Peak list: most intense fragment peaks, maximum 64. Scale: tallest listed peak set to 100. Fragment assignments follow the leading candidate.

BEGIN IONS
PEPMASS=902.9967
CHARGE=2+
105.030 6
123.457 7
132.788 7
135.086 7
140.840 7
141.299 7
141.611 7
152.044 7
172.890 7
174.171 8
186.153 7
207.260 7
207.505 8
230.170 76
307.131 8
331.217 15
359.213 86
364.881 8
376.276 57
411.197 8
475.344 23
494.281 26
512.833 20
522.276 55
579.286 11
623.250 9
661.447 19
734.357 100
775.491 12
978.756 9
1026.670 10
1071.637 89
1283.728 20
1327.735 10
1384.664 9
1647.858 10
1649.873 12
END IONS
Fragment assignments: y1 +K(+229.16) 376.28 | y2 +V 475.34 | y4 +SV 661.45 | y5 +N 775.49 | y8 +PAQ 1071.64 | b1 +(+229.16)-E 359.21 | b2 +Y 522.28 | b4 +PD 734.36 | a1 331.22 | a2 494.28 | internal PAQN 411.20 | cleaved tag 230.17
Candidate sequences:
  (+229.16)-EYPDPAQNSVVK(+229.16) (high)
Mods: a TMT 6/10/11-plex tag on the N-terminus and a TMT 6/10/11-plex tag on K12 | Chemical formula: C75[13C]8H131N17[15N]2O25 | Calculated monoisotopic mass: 1803.9773 Da | Error: +0.9 ppm | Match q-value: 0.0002 | Precursor neutral mass: 1803.979 Da | Order not fixed by the main ion series: P3-D4, P5-Q7, S9-V10

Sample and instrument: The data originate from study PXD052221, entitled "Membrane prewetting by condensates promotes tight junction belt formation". Sample organism: Canis lupus familiaris. Conditions of this sample: strain: MDCK-II. Digestion was done with trypsin. MS used: Orbitrap Fusion Lumos.